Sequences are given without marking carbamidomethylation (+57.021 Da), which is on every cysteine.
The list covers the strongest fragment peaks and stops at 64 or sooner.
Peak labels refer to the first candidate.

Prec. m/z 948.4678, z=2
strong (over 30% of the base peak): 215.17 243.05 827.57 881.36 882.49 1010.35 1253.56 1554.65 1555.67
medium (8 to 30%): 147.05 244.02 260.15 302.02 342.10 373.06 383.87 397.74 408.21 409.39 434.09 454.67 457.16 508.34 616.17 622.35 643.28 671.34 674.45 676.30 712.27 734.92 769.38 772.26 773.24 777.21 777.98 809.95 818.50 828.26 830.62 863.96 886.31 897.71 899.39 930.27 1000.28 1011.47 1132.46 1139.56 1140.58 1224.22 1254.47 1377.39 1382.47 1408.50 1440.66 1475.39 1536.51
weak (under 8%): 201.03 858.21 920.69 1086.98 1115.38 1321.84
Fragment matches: 147.05 y1; 260.15 y2; 508.34 y4; 671.34 y5; 881.36 y7; 1010.35 y8; 1139.56 y9; 1253.56 y10; 1382.47 y11; 1554.65 y13; 777.98 y13 2+; 827.57 y14 2+; 243.05 b2; 342.10 b3; 457.16 b4; 643.28 b6; 886.31 b8; 818.50 y14-H2O 2+; 215.17 a2; 858.21 a8; 882.49 y7 iso1; 1011.47 y8 iso1; 1140.58 y9 iso1; 1254.47 y10 iso1; 1555.67 y13 iso1
Peptide call: IEVN(deam)GENEEPLYTFLK, probable
Modifications: deamidation on N4; Formula: C86H130N18O30; Calculated monoisotopic mass: 1894.9200 Da; Mass error: +0.5 ppm; Share of listed intensity explained: 66%; Cleavages seen: 12 of 15; Protein: Glutathione peroxidase (HMPREF0389_01233, D6GSZ6); Protein positions: 105-120; Taxon: Filifactor alocis; Stretches of unproven order: I1-E2, P10-L11, T13-F14

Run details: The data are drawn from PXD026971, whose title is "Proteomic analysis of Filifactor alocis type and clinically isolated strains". Sample species: Filifactor alocis. The sample: material: cells; medium: fastidious anaerobe agar; time: 3 days; extract: tryptic digest (PreOmics iST). Proteolysis: trypsin. The mass spectrometer used was Orbitrap Fusion, with HCD as the fragmentation method. Low-resolution MS/MS; allow 0.5 m/z on fragment masses.